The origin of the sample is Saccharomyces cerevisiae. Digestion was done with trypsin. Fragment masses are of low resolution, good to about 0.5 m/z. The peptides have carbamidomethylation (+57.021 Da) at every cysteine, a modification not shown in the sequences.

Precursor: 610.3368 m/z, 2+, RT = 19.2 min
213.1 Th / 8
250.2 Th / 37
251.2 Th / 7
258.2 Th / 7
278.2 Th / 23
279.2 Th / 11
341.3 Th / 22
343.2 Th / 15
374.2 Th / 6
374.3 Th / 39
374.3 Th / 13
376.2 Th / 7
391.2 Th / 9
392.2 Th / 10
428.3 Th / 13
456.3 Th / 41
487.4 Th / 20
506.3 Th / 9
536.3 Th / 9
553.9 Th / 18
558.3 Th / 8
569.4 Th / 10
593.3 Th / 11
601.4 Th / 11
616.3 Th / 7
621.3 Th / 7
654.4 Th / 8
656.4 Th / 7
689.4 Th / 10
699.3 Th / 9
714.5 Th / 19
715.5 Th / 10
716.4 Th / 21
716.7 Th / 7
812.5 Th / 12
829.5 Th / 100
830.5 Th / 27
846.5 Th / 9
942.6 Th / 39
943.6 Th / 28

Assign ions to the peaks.
374.3: y3
487.4: y4
714.5: y6
829.5: y7
942.6: y8
278.2: b2
391.2: b3
506.3: b4
846.5: b7
812.5: y7-NH3
716.4: b6-NH3
250.2: a2
601.4: prec-H2O²⁺
715.5: y6 iso1
830.5: y7 iso1
943.6: y8 iso1

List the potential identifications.
NYIDNLILNK
Posterior probability: 99%

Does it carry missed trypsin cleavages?
It has none.

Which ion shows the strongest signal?
The signal at m/z 829.5 is annotated y7: the last 7 residues (DNLILNK), charge 1+.

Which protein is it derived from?
RNA end formation protein 2 (REF2, P42073), residues 132 to 141.